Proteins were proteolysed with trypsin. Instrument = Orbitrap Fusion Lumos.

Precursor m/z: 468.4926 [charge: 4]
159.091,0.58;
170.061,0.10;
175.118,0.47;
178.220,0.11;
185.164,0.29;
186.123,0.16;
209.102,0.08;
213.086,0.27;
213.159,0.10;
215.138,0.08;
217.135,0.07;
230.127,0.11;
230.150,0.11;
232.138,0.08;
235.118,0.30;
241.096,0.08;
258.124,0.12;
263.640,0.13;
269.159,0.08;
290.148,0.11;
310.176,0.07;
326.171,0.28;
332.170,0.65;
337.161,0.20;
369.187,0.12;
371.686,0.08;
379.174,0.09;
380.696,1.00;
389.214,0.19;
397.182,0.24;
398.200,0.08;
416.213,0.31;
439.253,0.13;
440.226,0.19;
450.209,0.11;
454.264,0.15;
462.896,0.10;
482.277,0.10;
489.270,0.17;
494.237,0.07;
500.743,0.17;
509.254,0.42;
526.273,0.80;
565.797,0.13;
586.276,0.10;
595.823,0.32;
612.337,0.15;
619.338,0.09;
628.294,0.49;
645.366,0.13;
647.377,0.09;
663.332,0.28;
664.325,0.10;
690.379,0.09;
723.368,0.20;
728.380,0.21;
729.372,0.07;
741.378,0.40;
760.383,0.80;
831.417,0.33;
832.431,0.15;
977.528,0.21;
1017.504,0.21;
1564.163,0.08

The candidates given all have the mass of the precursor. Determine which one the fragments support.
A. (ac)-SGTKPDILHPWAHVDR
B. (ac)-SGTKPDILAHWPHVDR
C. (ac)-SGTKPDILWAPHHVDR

Final answer: C, (ac)-SGTKPDILWAPHHVDR. Looking at matched b and y ions, we get 12 for A, 12 for B and 17 for C.

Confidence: confident, 99%
Fragment matches: 380.70 y6²⁺; 760.38 y6; 526.27 y4; 332.17 y5²⁺; 159.09 imm(W); 628.29 b6; 175.12 y1; 509.25 y8²⁺; 741.38 b7; 831.42 y7; 416.21 b4; 235.12 internal PH; 326.17 internal PDI; 663.33 y5; 213.09 internal PD; 1017.50 y8; 728.38 y12²⁺; 723.37 b7-H2O; 389.21 y3; 500.74 y8-NH3²⁺; 454.26 internal KPDI; 565.80 y9²⁺; 439.25 internal PDIL; 263.64 y4²⁺; 258.12 internal WA; 230.15 internal TK; 290.15 y2; 230.13 internal WA-CO; 586.28 internal PHHVD; 398.20 b4-H2O